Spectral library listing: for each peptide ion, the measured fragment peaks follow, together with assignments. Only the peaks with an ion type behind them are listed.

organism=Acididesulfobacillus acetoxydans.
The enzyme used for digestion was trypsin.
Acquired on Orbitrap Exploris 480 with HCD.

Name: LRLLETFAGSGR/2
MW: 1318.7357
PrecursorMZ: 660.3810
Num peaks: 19
120.082 18 imm. F
158.093 21 y1-NH3
175.120 59 y1
253.167 89 b2-NH3
270.195 29 b2
366.251 28 b3-NH3
447.236 17 y5
594.305 19 y6
595.324 20 y11-NH3^2
625.409 36 b5
651.364 51 parent-H2O^2
695.352 60 y7
824.399 41 y8
873.523 20 b7
937.477 50 y9
944.560 26 b8
1001.573 25 b9
1050.563 100 y10
1145.630 29 b11
Confidence: confident, 99%

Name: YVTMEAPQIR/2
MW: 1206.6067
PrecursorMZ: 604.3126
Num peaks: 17
101.072 11 imm. Q
102.056 31 imm. E
136.076 65 imm. Y
175.120 12 y1
235.145 83 a2
263.141 29 b2
298.142 5 int. EAP
362.138 6 int. TME
364.188 16 b3
496.288 8 y4-NH3
513.315 35 y4
567.323 5 y5-NH3
584.357 44 y5
713.398 62 y6
844.439 29 y7
945.487 100 y8
1044.556 4 y9
Confidence: confident, 99%

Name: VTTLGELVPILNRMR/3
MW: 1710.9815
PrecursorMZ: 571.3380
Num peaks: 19
173.129 26 a2
175.121 10 y1
183.114 10 b2-H2O
199.183 6 int. IL-CO
201.125 13 b2
227.179 5 int. IL
284.162 15 b3-H2O
300.156 5 int. LGE
450.273 21 y7^2
499.803 9 y8^2
556.348 14 y9^2
620.869 14 y10^2
649.378 100 y11^2
705.921 43 y12^2
756.444 74 y13^2
806.969 16 y14^2
807.468 19 y14^2+i
882.511 12 y7-NH3
899.526 14 y7
Confidence: confident, 99%

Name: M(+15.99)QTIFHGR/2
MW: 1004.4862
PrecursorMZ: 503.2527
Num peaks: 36
101.072 9 imm. Q
110.072 6 imm. H
112.088 2 imm. R-NH3
120.082 5 imm. F
158.093 2 y1-NH3
175.120 14 y1
212.104 13 b2-CH4SO
232.142 22 y2
258.092 3 b2-H2O
258.639 4 y4^2
259.076 13 b2-NH3
276.103 26 b2
313.154 7 b3-CH4SO
352.176 4 y3-NH3
356.699 8 y6-H2O^2
359.141 12 b3-H2O
365.705 4 y6^2
369.201 30 y3
377.152 12 b3
420.731 4 y7-H2O^2
421.224 10 y7-NH3^2
471.254 26 parent-CH4SO^2
472.224 5 b4-H2O
490.238 1 b4
494.244 6 parent-H2O^2
499.246 5 y4-NH3
516.270 74 y4
612.330 3 y5-NH3
629.355 51 y5
637.310 1 b5
712.392 5 y6-H2O
713.378 6 y6-NH3
730.404 100 y6
840.458 2 y7-H2O
841.436 19 y7-NH3
858.461 15 y7
Confidence: confident, 99%